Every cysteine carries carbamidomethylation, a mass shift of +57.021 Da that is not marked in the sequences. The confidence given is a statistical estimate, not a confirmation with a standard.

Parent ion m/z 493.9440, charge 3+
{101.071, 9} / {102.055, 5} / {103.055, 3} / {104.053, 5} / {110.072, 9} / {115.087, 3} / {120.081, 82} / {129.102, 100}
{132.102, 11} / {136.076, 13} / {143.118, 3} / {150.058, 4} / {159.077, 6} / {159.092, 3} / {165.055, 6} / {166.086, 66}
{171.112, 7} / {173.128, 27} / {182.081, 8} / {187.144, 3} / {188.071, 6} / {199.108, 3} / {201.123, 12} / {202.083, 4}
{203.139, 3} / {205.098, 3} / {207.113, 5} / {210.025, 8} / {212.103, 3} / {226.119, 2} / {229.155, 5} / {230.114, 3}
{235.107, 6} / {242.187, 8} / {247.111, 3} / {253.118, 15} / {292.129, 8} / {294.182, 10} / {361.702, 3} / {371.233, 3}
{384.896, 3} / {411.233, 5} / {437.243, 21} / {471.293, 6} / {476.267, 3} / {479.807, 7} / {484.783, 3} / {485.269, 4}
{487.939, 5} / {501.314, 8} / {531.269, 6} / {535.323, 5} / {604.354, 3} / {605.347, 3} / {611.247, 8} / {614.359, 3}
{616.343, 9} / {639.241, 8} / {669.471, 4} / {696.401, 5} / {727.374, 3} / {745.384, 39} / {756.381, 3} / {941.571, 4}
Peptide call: SLKKIVNSAQTGSF, 90%
Modified residues: none | Chemical formula: C65H110N18O21 | Theoretical neutral mass: 1478.8093 Da | Mass error: +0.6 ppm | Share of listed intensity explained: 39% | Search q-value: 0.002 | From protein: ATP synthase F(0) complex subunit g, mitochondrial (ATP5MG, O75964) | Position in protein: 52-65 | Organism: Homo sapiens | Neutral mass: 1478.810 Da | Termini: one end was not made by the enzyme
Assigned peaks: 101.07 -> Q immonium, 120.08 -> F immonium, 166.09 -> y1, 173.13 -> a2, 201.12 -> b2, 235.11 -> y2-H2O, 253.12 -> y2, 292.13 -> y3-H2O, 471.29 -> b9 2+, 487.94 -> precursor-H2O 3+, 535.32 -> b10 2+, 605.35 -> b12-H2O 2+, 614.36 -> b12 2+, 669.47 -> b6, 941.57 -> b9

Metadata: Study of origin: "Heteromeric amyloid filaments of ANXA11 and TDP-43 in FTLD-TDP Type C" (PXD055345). Sample origin: Homo sapiens. The sample: material: prefrontal cortex, sarkosyl-insoluble filament extract; clinical group: FTLD-TDP type C; extract: sarkosyl-insoluble, chymotrypsin digest; fraction: 3. Digested with chymotrypsin. MS/MS on Q Exactive Plus, fragmentation by HCD.